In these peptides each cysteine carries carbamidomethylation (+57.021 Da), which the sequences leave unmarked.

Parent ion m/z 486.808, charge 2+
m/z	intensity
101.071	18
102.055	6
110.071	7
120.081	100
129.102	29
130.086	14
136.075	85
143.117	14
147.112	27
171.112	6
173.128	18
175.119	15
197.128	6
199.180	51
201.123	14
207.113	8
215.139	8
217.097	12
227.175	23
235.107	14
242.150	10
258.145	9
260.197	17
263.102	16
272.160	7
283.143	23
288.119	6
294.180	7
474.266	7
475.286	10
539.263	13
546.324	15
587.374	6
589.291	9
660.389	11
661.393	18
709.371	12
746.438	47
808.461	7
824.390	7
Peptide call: LLSLASQLK (high, 99%)
Modifications: none; Theoretical neutral mass: 971.6015 Da; Backbone bonds with an ion: 5 of 8; Protein match: Solute carrier family 12 member 6-like (LOC116297859, A0A6P8I0B0); Location: 680-688
Assignments: y(1) (147.112); y(2) (260.197); y(4) (475.286); y(5) (546.324); y(7) (746.438); b(2) (227.175); y(1)-H2O (129.102); y(1)-NH3 (130.086); a(2) (199.180); int SLA (272.160); immonium Q (101.071)

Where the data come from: The sample is from Actinia fragacea. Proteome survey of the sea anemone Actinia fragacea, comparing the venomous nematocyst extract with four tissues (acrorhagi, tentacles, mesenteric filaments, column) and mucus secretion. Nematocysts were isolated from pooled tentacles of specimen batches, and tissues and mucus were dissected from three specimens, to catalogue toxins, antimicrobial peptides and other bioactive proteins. Conditions of this sample: material: nematocysts; extract: SDT buffer protein extract, trypsin digest. Enzyme: trypsin. The mass spectrometer used for acquisition was Q Exactive HF.